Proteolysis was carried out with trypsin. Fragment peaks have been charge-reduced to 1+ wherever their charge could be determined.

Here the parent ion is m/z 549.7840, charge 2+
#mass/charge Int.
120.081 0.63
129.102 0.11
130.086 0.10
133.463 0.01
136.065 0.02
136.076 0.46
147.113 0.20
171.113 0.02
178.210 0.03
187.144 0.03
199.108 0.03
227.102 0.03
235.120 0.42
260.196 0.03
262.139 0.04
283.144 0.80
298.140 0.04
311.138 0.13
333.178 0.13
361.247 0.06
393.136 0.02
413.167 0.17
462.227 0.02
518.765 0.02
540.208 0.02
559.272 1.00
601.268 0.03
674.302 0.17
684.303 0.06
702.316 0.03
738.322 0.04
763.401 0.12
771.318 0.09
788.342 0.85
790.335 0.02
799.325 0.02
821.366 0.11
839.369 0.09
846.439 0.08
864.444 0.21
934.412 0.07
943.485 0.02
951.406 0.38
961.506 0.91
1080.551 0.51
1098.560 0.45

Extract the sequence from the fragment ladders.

The 2+ precursor ion, m/z 549.7840, has neutral mass 1097.553 Da.

y series, read from the C-terminus, beginning at water plus a proton (19.018):
y1 147.113: +128.095 = K
y2 260.196: +113.083 = L/I
y3 361.247: +101.051 = T
y? 763.401: +402.154 = a gap, not read here
y? 864.444: +101.043 = T
y? 961.506: +97.062 = P
Last y ion to MH+: 137.05 = H

With a proton (1.007) as the starting point, the b ladder from the N-terminus reads:
b2 235.120: +234.113 = perhaps A + Y, or F + S, or H + P (order unknown)
b? 738.322: +503.202 = a gap, not read here
b? 839.369: +101.047 = T
From the final b ion to the whole peptide (MH+ minus water): 241.18 = perhaps K + L/I (order unknown)

From these steps alone: HPT<gap 402.154>TLK. Leu and Ile weigh the same, so both are written L.

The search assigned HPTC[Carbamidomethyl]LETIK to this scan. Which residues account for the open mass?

- C[Carbamidomethyl]LE: calculated 402.157, observed 402.154
The peptide's calculated mass is 1097.554 Da.

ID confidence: near certain, 99%
Marked peaks: 129.102 is y_1-H2O, 130.086 is y_1-NH3, 147.113 is y_1, 235.120 is b_2, 260.196 is y_2, 361.247 is y_3, 601.268 is internal-PTC[Carbamidomethyl]LE, 702.316 is internal-PTC[Carbamidomethyl]LET, 738.322 is b_6, 763.401 is y_6, 821.366 is b_7-H2O, 839.369 is b_7, 846.439 is y_7-H2O, 864.444 is y_7, 943.485 is y_8-H2O, 961.506 is y_8, 1098.560 is prec